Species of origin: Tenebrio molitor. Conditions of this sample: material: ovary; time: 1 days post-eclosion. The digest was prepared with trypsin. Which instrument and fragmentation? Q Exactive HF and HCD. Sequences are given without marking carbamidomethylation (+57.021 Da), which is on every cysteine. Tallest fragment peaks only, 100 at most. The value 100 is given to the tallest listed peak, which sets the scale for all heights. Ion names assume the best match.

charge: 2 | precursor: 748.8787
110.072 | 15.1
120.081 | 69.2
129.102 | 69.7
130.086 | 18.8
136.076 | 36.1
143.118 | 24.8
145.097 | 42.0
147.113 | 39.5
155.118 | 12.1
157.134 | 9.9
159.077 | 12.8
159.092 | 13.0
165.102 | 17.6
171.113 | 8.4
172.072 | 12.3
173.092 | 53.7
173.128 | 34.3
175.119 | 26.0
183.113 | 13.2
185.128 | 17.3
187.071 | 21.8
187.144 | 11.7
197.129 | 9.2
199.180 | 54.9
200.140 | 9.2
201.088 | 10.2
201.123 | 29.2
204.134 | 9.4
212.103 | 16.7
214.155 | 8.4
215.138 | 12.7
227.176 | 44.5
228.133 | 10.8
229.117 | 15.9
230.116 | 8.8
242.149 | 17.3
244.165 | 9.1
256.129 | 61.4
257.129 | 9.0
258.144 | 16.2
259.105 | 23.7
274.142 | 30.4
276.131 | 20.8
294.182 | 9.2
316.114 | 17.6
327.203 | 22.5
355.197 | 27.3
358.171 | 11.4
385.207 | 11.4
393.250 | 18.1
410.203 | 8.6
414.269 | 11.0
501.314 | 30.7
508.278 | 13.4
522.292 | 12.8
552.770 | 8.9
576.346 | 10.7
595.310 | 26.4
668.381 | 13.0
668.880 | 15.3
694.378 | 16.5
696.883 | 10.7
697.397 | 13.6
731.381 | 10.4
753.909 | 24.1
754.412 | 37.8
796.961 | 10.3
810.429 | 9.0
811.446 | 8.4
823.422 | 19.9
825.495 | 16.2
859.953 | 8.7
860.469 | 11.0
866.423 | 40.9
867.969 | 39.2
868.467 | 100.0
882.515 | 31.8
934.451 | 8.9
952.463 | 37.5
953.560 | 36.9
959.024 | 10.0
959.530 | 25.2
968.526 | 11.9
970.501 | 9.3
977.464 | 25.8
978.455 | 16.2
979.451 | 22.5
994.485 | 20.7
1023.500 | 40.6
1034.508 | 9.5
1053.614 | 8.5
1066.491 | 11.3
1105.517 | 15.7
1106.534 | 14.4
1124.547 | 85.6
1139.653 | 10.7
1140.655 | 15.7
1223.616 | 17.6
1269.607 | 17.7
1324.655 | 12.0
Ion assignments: 147.113 (y1 +K); 393.250 (y3 +FV); 508.278 (y4 +D); 595.310 (y5 +S); 694.378 (y6 +V); 823.422 (y7 +E); 952.463 (y8 +E); 1023.500 (y9 +A); 1124.547 (y10 +T); 1223.616 (y11 +V); 1324.655 (y12 +T); 173.092 (b2 +TA); 274.142 (b3 +T); 129.102 (y1-H2O); 130.086 (y1-NH3); 934.451 (y8-H2O); 1106.534 (y10-H2O); 256.129 (b3-H2O); 355.197 (b4-H2O); 145.097 (a2); 120.081 (imm F)
Proposed peptide: TATVTAEEVSDFVK - very high, 99%
Elemental formula: C65H105N15O25 | Calculated mass: 1495.7406 Da | Precursor error: +1.5 ppm | Explained intensity: 33% | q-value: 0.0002 | Protein: GMP synthase (glutamine-hydrolyzing) (GEV33_011216, A0A8J6HC16) | Residues whose order the peaks leave open: T1-A2, F12-V13